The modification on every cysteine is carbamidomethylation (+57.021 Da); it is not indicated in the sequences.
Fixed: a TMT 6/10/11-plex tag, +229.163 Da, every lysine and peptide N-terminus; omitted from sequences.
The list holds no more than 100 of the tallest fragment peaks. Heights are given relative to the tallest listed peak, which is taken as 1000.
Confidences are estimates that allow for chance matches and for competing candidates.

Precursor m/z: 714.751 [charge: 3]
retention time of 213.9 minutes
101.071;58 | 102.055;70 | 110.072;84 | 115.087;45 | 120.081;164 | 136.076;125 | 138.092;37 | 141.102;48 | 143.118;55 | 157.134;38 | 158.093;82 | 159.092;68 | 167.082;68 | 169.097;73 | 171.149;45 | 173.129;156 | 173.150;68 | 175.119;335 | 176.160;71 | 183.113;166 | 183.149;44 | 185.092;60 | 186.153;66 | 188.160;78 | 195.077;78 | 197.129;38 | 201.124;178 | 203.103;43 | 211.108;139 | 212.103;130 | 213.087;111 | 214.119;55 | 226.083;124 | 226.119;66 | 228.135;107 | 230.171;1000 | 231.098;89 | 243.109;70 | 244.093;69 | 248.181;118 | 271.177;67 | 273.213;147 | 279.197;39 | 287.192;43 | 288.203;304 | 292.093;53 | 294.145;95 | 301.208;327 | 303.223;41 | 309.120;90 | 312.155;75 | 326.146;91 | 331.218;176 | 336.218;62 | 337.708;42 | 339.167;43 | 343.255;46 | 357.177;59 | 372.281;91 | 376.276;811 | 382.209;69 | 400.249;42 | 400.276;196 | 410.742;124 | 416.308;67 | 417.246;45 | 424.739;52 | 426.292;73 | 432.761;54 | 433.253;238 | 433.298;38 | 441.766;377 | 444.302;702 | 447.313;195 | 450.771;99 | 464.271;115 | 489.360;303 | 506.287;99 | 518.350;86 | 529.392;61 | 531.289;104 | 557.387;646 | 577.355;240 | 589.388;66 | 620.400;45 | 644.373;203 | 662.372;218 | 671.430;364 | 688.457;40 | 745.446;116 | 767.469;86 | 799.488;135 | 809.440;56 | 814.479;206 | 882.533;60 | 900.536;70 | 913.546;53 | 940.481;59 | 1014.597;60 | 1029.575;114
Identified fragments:
| m/z | ion |
|---|---|
| 101.07 | immonium Q |
| 102.06 | immonium E |
| 158.09 | y1-NH3 |
| 175.12 | y1 |
| 230.17 | intact tag |
| 271.18 | y2-NH3 |
| 288.20 | y2 |
| 303.22 | a1 |
| 331.22 | b1 |
| 339.17 | internal-INE-H2O |
| 357.18 | internal-INE |
| 416.31 | a2 |
| 417.25 | y3 |
| 426.29 | b2-H2O |
| 444.30 | b2 |
| 529.39 | a3 |
| 531.29 | y4 |
| 557.39 | b3 |
| 644.37 | y5 |
| 671.43 | b4 |
| 799.49 | b5 |
| 814.48 | y7 |
| 882.53 | b6-H2O |
| 900.54 | b6 |
| 913.55 | y8 |
| 1014.60 | y9 |
| 1029.58 | b7 |
Plausible peptides: {"TLLNQTEVTVVAINELR": 0.99}
Calculated monoisotopic mass: 2141.2259 Da; Protein: glyceraldehyde-3-phosphate dehydrogenase (NADP(+)) (phosphorylating) (GAP1, R1FBR5); Organism: Emiliania huxleyi

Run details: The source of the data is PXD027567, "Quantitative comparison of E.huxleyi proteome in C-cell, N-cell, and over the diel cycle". The biological source of the sample is Emiliania huxleyi. Protease used: trypsin. Instrument: Q Exactive HF, HCD.